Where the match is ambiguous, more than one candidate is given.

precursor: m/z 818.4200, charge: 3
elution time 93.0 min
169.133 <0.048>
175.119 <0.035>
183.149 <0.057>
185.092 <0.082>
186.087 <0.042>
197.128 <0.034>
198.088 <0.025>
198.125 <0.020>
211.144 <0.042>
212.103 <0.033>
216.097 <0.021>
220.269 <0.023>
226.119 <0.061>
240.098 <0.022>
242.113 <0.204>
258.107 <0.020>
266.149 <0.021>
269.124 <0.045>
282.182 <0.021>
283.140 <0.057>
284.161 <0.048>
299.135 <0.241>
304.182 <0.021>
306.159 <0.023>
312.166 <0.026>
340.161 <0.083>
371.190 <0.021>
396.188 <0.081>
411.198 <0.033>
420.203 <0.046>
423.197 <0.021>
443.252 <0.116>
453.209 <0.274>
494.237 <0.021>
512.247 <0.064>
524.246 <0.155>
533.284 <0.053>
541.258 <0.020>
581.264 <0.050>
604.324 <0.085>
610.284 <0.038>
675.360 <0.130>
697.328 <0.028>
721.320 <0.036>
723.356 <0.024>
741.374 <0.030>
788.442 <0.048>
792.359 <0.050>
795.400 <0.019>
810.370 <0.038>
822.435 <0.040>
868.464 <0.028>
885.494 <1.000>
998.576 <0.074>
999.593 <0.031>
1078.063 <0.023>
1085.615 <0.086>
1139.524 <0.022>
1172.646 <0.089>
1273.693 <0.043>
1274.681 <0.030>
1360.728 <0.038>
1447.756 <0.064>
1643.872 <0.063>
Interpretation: [Acetyl]-AAGGPGAGSAAPVSSTSSLPLAALNMR - firm
Formula: C103H173N31O36S; Calculated monoisotopic mass: 2452.2380 Da; Precursor error: +0.1 ppm; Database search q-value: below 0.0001; Protein match: Myeloid differentiation primary response protein MyD88 (MYD88, Q99836); Protein positions: 2-28; Measured neutral mass: 2452.238 Da; Residues whose order the peaks leave open: A1-A2, S9-A11, P12-V13
Fragment annotation:
169.133 <0.048> "internal PV-CO"
175.119 <0.035> "y1"
183.149 <0.057> "internal LP-CO"
185.092 <0.082> "b2"
186.087 <0.042> "internal AGG"
197.128 <0.034> "internal PV"
198.088 <0.025> "internal AGS-H2O"
198.125 <0.020> "?"
211.144 <0.042> "internal LP"
212.103 <0.033> "internal GGP"
216.097 <0.021> "internal AGS"
220.269 <0.023> "?"
226.119 <0.061> "internal PGA"
240.098 <0.022> "?"
242.113 <0.204> "b3"
258.107 <0.020> "?"
266.149 <0.021> "internal PVS-H2O"
269.124 <0.045> "internal GGPG"
282.182 <0.021> "internal PLA"
283.140 <0.057> "internal AGGP"
284.161 <0.048> "internal PVS"
299.135 <0.241> "b4"
304.182 <0.021> "?"
306.159 <0.023> "y2"
312.166 <0.026> "?"
340.161 <0.083> "?"
371.190 <0.021> "internal PVSS"
396.188 <0.081> "b5"
411.198 <0.033> "?"
420.203 <0.046> "y3"
423.197 <0.021> "?"
443.252 <0.116> "y8(2+)"
453.209 <0.274> "b6"
494.237 <0.021> "?"
512.247 <0.064> "?"
524.246 <0.155> "b7"
533.284 <0.053> "y4"
541.258 <0.020> "?"
581.264 <0.050> "b8"
604.324 <0.085> "y5"
610.284 <0.038> "?"
675.360 <0.130> "y6"
697.328 <0.028> "?"
721.320 <0.036> "b10-H2O"
723.356 <0.024> "?"
741.374 <0.030> "?"
788.442 <0.048> "y7"
792.359 <0.050> "b11-H2O"
795.400 <0.019> "?"
810.370 <0.038> "b11"
822.435 <0.040> "y16(2+)"
868.464 <0.028> "y8-NH3"
885.494 <1.000> "y8"
998.576 <0.074> "y9"
999.593 <0.031> "?"
1078.063 <0.023> "y23(2+)"
1085.615 <0.086> "y10"
1139.524 <0.022> "?"
1172.646 <0.089> "y11"
1273.693 <0.043> "y12"
1274.681 <0.030> "?"
1360.728 <0.038> "y13"
1447.756 <0.064> "y14"
1643.872 <0.063> "y16"

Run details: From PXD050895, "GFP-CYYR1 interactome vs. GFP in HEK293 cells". Species sampled: Homo sapiens. The sample: strain: HEK293; material: cell lysate; extract: GFP-Trap affinity pull-down. Proteins were proteolysed with trypsin. Fragmentation: HCD; instrument: Q Exactive HF-X.